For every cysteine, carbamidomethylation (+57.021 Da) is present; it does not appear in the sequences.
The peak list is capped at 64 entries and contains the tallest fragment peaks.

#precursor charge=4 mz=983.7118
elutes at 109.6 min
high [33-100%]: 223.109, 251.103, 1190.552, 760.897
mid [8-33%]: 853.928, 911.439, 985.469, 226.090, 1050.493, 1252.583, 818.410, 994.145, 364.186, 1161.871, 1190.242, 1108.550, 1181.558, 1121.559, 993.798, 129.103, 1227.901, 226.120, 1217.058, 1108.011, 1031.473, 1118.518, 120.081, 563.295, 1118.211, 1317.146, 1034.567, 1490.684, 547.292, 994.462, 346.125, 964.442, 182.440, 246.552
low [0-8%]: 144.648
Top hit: SYLSEEMIAEFKAAFDMFDADGGGDISTKELGTVMR - 0.90
Formula: C171H263N41O59S3 | Calculated mass: 3930.8002 Da | Error: +4.5 ppm | Protein: Calglandulin (TNNC2, A0A6J0URS6) | Precursor neutral mass: 3930.818 Da
Annotated peaks:
- imm(F), 120.081
- a2, 223.109
- b2, 251.103
- SEE internal, 346.125
- b3, 364.186
- y5, 563.295
- y15++, 760.897
- y16++, 818.410
- y17++, 853.928
- y18++, 911.439
- y28+++, 993.798
- y9, 1034.567
- y20++, 1050.493
- y21++, 1108.011
- y31+++, 1118.211
- y22++, 1181.558
- y23++, 1217.058
- y34+++, 1227.901
- y24++, 1252.583

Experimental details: The study's record names Anolis carolinensis and Pogona vitticeps. Tissue lysed in urea/thiourea/CHAPSO/DTT at 70 °C, homogenized, reduced, alkylated, SP3 bead cleanup, trypsin/LysC digestion, SPE; nano-LC Ultimate 3000 with Orbitrap Exploris 480 and FAIMS. Conditions of this sample: material: back skin. Digest: trypsin. Measured on Orbitrap Exploris 480 (HCD).